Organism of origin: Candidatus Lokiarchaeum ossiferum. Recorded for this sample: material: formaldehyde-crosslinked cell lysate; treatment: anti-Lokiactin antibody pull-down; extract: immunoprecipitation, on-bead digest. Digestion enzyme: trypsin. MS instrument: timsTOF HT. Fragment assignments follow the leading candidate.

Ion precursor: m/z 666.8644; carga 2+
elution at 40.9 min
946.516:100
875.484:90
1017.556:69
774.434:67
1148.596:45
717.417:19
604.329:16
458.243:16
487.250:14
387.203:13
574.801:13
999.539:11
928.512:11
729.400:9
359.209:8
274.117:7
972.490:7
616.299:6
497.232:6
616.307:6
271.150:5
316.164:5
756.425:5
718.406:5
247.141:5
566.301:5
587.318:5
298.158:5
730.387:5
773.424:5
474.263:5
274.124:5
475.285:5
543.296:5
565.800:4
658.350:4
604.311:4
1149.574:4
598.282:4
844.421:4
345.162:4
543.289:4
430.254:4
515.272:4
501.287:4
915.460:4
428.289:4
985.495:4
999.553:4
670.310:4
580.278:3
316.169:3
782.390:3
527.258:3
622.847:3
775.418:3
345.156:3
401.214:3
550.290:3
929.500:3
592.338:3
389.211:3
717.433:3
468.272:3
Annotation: 298.158 [b(3)-H2O]; 316.169 [b(3)]; 359.209 [y(6)++]; 387.203 [b(4)]; 458.243 [b(5)]; 475.285 [y(4)]; 565.800 [y(11)-H2O++]; 566.301 [y(11)-H2O++ 13C]; 574.801 [y(11)++]; 604.329 [y(5)]; 616.307 [b(7)]; 658.350 [p-NH3++]; 717.417 [y(6)]; 729.400 [b(8)]; 756.425 [y(7)-H2O]; 774.434 [y(7)]; 875.484 [y(8)]; 928.512 [y(9)-H2O]; 929.500 [y(9)-NH3]; 946.516 [y(9)]; 972.490 [b(10)]; 999.553 [y(10)-H2O]; 1017.556 [y(10)]; 1148.596 [y(11)]
Rank 1: AIMAATGIENTIK
Probability correct: 0.99
Molecular formula: C57H101N15O19S
Share of listed intensity explained: 74%
Bonds covered: 9 of 12
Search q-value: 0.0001
Protein: H(2):CoB-CoM heterodisulfide,ferredoxin reductase subunit C (NEF87_001641, A0ABY6HPB4)
Residues: 155-167
Measured neutral mass: 1331.714 Da
Residues the ladder does not order: A1-I2, T11-K13